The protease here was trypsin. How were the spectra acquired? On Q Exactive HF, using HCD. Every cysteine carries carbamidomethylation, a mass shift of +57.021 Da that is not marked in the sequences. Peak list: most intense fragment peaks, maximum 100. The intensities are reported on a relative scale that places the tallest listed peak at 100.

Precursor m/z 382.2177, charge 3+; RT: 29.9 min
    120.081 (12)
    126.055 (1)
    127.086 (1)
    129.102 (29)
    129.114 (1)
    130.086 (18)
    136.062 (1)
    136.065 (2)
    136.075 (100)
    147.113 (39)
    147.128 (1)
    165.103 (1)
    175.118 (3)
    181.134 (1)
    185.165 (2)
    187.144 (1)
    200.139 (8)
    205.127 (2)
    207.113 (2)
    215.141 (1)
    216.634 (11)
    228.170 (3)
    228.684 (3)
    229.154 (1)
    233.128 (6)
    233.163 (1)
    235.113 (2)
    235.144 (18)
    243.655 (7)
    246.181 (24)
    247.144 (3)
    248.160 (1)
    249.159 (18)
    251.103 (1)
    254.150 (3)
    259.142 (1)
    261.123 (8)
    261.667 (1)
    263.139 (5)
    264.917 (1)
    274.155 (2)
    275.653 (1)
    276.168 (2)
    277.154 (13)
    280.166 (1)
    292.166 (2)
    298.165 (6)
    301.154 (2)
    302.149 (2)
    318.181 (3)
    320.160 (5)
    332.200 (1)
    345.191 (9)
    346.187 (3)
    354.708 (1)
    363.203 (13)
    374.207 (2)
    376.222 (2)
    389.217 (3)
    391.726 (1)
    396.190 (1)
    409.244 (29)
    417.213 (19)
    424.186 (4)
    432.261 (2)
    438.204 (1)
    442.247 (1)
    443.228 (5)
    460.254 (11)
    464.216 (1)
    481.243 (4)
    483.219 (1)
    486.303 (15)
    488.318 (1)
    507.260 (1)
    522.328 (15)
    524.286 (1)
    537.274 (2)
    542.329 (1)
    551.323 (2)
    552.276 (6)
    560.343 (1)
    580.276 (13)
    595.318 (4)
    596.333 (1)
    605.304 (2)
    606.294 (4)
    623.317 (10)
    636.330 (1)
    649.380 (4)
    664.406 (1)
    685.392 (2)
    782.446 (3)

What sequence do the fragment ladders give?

With a charge of 3+, the precursor at m/z 382.2177 amounts to 1143.631 Da as a neutral molecule.

For the y series, read from the C-terminus and start from water plus a proton (19.018):
y1 147.113: +128.095 = K
y2 246.181: +99.068 = V
y3 409.244: +163.063 = Y
y4 522.328: +113.084 = L/I
y5 685.392: +163.064 = Y
y6 782.446: +97.054 = P
The whole peptide (MH+) lies 362.19 above the last y ion, matching unidentified residues

From the N-terminus, the b series, with one proton (1.007) as its origin:
b2 200.139: +199.132 = a gap that fits A + K (order open)
b3 363.203: +163.064 = Y
b4 460.254: +97.051 = P
b5 623.317: +163.063 = Y

That gives [gap 199.132]YPYLYVK; these steps do not settle the rest. I and L are not distinguished.

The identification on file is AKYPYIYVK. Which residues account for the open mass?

AK weighs 199.132, for the gap of 199.132.
The peptide's calculated mass is 1143.633 Da.

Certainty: 99%
Fragment assignments: y1-H2O = 129.10, y1-NH3 = 130.09, Y immonium = 136.08, y1 = 147.11, b2 = 200.14, y3++ = 205.13, y2-H2O = 228.17, y2-NH3 = 229.15, int(YP-CO) = 233.13, int(YV-CO) = 235.14, y2 = 246.18, int(YI-CO) = 249.16, int(YP) = 261.12, y4++ = 261.67, int(YV) = 263.14, int(YI) = 277.15, int(KY) = 292.17, b3-H2O = 345.19, b3 = 363.20, int(PYI) = 374.21, int(IYV) = 376.22, int(KYP) = 389.22, y6++ = 391.73, y3 = 409.24, int(YPY) = 424.19, a4 = 432.26, b4-H2O = 442.25, b4-NH3 = 443.23, b4 = 460.25, y4 = 522.33, b5-H2O = 605.30, b5-NH3 = 606.29, b5 = 623.32, y5 = 685.39, y6 = 782.45